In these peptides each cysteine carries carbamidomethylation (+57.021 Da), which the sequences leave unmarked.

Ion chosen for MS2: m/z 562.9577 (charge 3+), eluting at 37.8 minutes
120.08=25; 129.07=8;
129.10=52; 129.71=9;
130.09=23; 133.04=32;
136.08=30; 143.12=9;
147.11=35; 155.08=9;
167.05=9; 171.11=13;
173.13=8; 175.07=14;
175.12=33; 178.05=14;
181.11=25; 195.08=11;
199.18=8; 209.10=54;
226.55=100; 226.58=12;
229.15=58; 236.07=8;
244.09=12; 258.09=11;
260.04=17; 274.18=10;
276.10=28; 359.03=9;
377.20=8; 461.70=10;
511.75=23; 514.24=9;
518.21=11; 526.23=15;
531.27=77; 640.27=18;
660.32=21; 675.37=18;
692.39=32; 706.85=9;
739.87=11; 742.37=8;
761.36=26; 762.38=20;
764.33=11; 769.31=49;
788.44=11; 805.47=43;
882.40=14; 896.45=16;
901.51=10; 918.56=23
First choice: HATSENELLNRFQK [0.99]
Modifications: none | Elemental formula: C72H115N23O24 | Calculated mass: 1685.8485 Da | Precursor error: +1.6 ppm | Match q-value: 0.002 | From protein: Methyl-accepting chemotaxis protein (CBS1_04175, A0ABX5QRC3) | Protein positions: 136-149 | Residues whose order the peaks leave open: H1-A2, T3-E5, N10-F12
Fragment matches: imm(F) = 120.08, y1-H2O = 129.10, y1-NH3 = 130.09, y1 = 147.11, a2 = 181.11, b2 = 209.10, b5 = 526.23, b6 = 640.27, y5-NH3 = 675.37, y5 = 692.39, b12 2+ = 706.85, y12 2+ = 739.87, b13-NH3 2+ = 762.38, b7 = 769.31, y6-NH3 = 788.44, y6 = 805.47, b8 = 882.40, y7 = 918.56

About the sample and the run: The sample was obtained from Fervidobacterium changbaicum. Protein digestion was performed with trypsin. MS/MS acquired on Orbitrap Exploris 480.